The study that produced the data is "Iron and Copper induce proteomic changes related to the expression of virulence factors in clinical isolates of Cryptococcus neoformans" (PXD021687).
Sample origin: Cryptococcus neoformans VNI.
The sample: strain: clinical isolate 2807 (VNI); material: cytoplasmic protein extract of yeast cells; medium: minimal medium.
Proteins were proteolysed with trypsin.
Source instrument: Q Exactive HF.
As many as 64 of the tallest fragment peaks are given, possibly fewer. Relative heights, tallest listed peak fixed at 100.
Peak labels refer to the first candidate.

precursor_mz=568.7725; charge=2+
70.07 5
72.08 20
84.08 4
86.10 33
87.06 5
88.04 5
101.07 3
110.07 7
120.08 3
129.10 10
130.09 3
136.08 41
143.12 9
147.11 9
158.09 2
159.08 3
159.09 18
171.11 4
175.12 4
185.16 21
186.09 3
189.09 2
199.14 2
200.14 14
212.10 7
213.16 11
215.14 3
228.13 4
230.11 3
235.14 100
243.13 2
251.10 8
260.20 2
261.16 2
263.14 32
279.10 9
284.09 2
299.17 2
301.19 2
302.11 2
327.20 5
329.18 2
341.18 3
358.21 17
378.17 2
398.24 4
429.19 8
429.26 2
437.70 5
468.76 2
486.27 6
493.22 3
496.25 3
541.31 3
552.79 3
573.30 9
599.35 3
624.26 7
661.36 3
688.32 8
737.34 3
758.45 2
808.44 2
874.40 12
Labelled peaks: 70.07 imm P | 72.08 imm V | 84.08 imm K-NH3 | 87.06 imm N | 88.04 imm D | 101.07 imm Q | 129.10 y1-H2O | 130.09 y1-NH3 | 136.08 imm Y | 147.11 y1 | 159.09 imm W | 212.10 int(PN) | 235.14 a2 | 261.16 y2 | 263.14 b2 | 302.11 int(WD) | 341.18 y3-NH3 | 358.21 y3 | 429.19 y7-NH3++ | 437.70 y7++ | 486.27 y4 | 573.30 y5 | 688.32 y6 | 874.40 y7
Potential peptides:
  YVWDSQPNK (99%)
Formula: C52H73N13O16 | Calculated mass: 1135.5298 Da | Precursor error: +0.5 ppm | Source protein: glutamine--fructose-6-phosphate transaminase (isomerizing) (CNAG_01164, J9VNJ0) | Species: Cryptococcus neoformans | Measured neutral mass: 1135.530 Da | Residues the ladder does not order: Y1-V2
Apparently also in the isolation window: LVNALMM[Oxidation]NGR (2+), giving 175.12 y1 | 213.16 b2 | 327.20 b3 | 398.24 b4 | 493.22 y4 | 624.26 y5 | 737.34 y6